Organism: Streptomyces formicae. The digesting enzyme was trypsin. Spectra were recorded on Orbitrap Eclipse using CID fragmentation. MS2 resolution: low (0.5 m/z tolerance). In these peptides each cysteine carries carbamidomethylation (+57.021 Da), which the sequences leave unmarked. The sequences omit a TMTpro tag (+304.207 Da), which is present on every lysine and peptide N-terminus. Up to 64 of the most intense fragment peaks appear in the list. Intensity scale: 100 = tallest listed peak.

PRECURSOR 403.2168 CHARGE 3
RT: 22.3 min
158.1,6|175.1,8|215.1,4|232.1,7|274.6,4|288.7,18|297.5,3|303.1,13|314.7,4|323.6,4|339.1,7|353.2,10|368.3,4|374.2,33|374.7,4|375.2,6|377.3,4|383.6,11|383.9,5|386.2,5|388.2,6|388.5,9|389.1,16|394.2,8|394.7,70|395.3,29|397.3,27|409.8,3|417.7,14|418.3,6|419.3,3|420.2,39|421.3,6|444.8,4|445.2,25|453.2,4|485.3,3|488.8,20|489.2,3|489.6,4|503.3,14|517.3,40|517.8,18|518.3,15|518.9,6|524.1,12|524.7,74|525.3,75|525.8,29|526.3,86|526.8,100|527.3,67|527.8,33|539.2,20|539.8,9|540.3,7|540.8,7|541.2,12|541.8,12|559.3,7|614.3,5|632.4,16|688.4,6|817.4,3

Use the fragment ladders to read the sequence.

The precursor appears at m/z 403.2168 with charge 3+; its neutral mass is 1206.629 Da.

Take water plus a proton (19.018) as the start and read the y series from the C-terminus:
y1 175.1: +156.1 = R
y2 232.1: +57.0 = G
y3 303.1: +71.0 = A
y4 374.2: +71.1 = A
y5 503.3: +129.1 = E
y6 632.4: +129.1 = E
Mass difference, last y ion to MH+: 575.2 = a gap consistent with D + R, after taking off the terminal +304.21

That gives [gap 575.2]EEAAGR; these steps do not settle the rest.

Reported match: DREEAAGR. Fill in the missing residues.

575.2 = (+304.21)-DR (calculated 575.335)
Peptide mass: 1206.628 Da (calculated).

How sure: near certain, 99%
Fragment ions: y1 at 175.1, y2 at 232.1, y3 at 303.1, y4 at 374.2, y5 at 503.3, y6 at 632.4, y7++ at 394.7, b1 at 420.2, b2++ at 288.7, b3++ at 353.2, b4++ at 417.7, b5++ at 453.2, b6++ at 488.8, b7++ at 517.3, y1-NH3 at 158.1, y2-NH3 at 215.1, b2-NH3 at 559.3, b3-NH3 at 688.4, prec-H2O+++ at 397.3, b1 iso1 at 421.3